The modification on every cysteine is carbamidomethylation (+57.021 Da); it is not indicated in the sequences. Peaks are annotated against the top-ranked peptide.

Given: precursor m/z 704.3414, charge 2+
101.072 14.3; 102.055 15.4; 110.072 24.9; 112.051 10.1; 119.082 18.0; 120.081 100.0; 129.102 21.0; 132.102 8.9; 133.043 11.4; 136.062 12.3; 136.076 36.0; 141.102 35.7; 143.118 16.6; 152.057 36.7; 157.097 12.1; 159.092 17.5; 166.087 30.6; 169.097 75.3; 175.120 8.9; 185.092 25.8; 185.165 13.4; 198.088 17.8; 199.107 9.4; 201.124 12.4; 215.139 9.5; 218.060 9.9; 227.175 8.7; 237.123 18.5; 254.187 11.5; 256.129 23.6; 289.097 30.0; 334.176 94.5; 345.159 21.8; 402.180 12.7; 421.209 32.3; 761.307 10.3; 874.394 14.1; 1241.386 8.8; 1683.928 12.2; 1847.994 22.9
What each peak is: 166.087 [y1+ +F], 237.123 [y2+ +A], 334.176 [y3+ +P], 421.209 [y4+ +S], 218.060 [b2+ +GC], 289.097 [b3+ +A], 402.180 [b4+ +L], 761.307 [b7+ +QCA], 874.394 [b8+ +I], 256.129 [internal SPA], 345.159 [internal CAL], 101.072 [Imm-Q], 120.081 [Imm-F], 133.043 [Imm-C(cam)]
Leading candidate: GCALQCAILSPAF 99%
PTMs: only the fixed ones
Matched intensity: 46%
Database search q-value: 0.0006
Observed mass: 1406.668 Da
Termini: one end was not made by the enzyme

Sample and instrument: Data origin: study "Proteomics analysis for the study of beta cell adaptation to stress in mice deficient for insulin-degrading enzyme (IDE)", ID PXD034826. Species sampled: Mus musculus. Conditions of this sample: strain: NOD; material: pancreatic islets. The proteins underwent trypsin digestion. MS/MS acquired on timsTOF. Multiply charged fragments may be listed at their singly charged m/z, since the data were charge-deconvoluted.